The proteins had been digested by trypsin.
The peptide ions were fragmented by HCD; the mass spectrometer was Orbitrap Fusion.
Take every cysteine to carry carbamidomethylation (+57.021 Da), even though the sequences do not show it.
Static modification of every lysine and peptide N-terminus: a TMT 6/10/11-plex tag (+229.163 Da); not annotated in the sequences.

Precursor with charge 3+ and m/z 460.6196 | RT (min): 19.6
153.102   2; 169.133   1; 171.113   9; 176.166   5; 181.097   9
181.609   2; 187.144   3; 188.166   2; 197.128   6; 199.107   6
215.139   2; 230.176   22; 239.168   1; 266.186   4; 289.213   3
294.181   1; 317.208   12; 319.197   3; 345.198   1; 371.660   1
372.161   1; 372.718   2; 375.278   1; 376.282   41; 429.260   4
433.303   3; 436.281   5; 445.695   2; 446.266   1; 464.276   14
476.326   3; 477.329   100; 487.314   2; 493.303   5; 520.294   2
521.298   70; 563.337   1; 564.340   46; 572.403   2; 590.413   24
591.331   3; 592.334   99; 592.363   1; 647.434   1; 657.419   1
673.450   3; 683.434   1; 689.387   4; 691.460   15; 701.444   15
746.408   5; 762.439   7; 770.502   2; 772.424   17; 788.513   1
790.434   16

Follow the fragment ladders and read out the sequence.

Given a precursor m/z of 460.6196 and a charge of 3+, the neutral mass equals 1378.837 Da.

y ions, from the C-terminus, starting at water plus a proton (19.018):
y1 376.282: +357.264 = K(+229.16)
y2 477.329: +101.047 = T
y3 590.413: +113.084 = L/I
y4 691.460: +101.047 = T
y5 788.513: +97.053 = P
From the final y ion to the full peptide (MH+): 591.33 = a gap that this step does not resolve

b-ion series, N-terminus onward, starting at 1.007 (a proton):
b1 317.208: +316.201 = S with the terminal +229.16
b2 464.276: +147.068 = F
b3 521.298: +57.022 = G
b4 592.334: +71.036 = A
b5 689.387: +97.053 = P
b6 790.434: +101.047 = T
Going from the last b ion to the whole peptide (MH+ minus water): 571.40 = a gap that this step does not resolve

It matches SFGAPTITK, which is 1378.823 Da by calculation. The mass differences alone cannot distinguish L from I.

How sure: near certain, 99%
Fragment ions: y2(2+) at 239.17; a1 at 289.21; b1 at 317.21; y1 at 376.28; a2 at 436.28; b2-H2O at 446.27; b2 at 464.28; y2 at 477.33; a3 at 493.30; b3 at 521.30; a4 at 564.34; y3-H2O at 572.40; y3 at 590.41; b4 at 592.33; y4-H2O at 673.45; b5 at 689.39; y4 at 691.46; a6 at 762.44; y5-H2O at 770.50; b6-H2O at 772.42; y5 at 788.51; b6 at 790.43